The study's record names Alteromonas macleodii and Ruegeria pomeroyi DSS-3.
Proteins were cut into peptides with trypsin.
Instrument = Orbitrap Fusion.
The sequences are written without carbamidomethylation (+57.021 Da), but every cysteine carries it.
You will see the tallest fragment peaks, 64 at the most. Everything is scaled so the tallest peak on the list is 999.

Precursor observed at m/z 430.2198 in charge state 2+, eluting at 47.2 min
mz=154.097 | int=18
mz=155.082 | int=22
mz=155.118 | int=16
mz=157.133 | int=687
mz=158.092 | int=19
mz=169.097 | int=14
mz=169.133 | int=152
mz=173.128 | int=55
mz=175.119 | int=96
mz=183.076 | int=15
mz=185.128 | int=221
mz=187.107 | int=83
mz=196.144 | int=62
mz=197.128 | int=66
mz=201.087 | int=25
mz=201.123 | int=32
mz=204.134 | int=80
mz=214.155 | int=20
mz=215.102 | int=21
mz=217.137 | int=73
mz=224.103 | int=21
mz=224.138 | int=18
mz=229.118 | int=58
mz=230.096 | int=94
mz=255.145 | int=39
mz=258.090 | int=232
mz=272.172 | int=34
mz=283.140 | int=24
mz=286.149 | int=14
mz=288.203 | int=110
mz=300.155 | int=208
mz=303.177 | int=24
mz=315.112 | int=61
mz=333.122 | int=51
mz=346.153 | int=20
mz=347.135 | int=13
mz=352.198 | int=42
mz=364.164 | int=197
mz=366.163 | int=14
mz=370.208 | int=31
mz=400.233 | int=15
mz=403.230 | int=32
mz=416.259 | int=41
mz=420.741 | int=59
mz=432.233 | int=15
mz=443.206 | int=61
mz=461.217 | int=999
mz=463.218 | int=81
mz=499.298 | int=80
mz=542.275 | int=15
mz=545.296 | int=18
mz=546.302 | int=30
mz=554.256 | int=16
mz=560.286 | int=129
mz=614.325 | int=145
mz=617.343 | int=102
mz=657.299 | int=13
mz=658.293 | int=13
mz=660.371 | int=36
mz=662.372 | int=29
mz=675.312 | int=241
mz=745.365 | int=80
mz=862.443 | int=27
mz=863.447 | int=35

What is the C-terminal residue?
That is lysine (K).

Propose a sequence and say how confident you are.
ALDVPCGK, probability 0.99

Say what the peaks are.
204.134	y2
364.164	y3
461.217	y4
560.286	y5
675.312	y6
185.128	b2
300.155	b3
187.107	y2-NH3
346.153	y3-H2O
347.135	y3-NH3
443.206	y4-H2O
657.299	y6-H2O
157.133	a2
169.133	internal-VP-CO
197.128	internal-VP
201.123	internal-LD-CO
215.102	internal-DV
229.118	internal-LD
230.096	internal-PC-CO
258.090	internal-PC
315.112	internal-PCG

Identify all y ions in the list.
y2, y3, y4, y5 and y6.

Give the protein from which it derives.
Serine--glyoxylate transaminase, putative (SPO3029, Q5LP23, Ruegeria pomeroyi), residues 382 to 389.

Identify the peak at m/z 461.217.
m/z: 461.217 | Ion: y4 | Description: the last 4 residues (PCGK), charge 1+

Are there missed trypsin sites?
None were missed.